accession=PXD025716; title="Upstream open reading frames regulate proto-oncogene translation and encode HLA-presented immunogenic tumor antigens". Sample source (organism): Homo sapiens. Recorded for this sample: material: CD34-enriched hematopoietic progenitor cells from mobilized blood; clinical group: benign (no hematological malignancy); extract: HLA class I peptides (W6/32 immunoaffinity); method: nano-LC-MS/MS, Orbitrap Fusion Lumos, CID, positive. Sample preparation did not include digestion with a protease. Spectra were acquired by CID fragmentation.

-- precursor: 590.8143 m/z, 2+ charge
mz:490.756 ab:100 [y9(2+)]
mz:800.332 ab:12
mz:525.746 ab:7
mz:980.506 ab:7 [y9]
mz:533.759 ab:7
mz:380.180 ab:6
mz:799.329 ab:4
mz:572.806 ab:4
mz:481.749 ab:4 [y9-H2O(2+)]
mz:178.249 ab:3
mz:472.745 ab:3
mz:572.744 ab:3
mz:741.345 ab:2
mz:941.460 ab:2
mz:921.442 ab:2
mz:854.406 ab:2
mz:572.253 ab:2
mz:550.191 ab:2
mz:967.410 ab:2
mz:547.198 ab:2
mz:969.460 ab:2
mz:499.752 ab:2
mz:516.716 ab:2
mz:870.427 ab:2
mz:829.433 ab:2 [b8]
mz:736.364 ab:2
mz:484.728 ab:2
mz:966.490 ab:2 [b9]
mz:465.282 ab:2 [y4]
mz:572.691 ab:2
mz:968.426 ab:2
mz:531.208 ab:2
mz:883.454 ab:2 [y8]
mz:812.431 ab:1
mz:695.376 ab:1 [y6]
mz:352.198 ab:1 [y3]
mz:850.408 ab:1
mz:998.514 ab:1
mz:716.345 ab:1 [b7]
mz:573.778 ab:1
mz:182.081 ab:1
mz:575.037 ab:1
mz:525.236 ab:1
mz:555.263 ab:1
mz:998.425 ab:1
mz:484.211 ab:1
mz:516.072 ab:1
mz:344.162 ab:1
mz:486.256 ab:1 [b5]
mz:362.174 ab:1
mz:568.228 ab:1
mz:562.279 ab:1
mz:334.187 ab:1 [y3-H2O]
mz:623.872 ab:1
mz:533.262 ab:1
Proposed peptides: {"SLPSTTEIHPV": "99%"}
Calculated mass: 1179.6136 Da | Precursor error: +0.4 ppm | Backbone bonds with an ion: 6 of 10 | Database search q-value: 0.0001 | Source protein: Nuclear apoptosis-inducing factor 1 (NAIF1, Q69YI7) | Position in protein: 143-153 | Species: Homo sapiens | Neutral mass: 1179.614 Da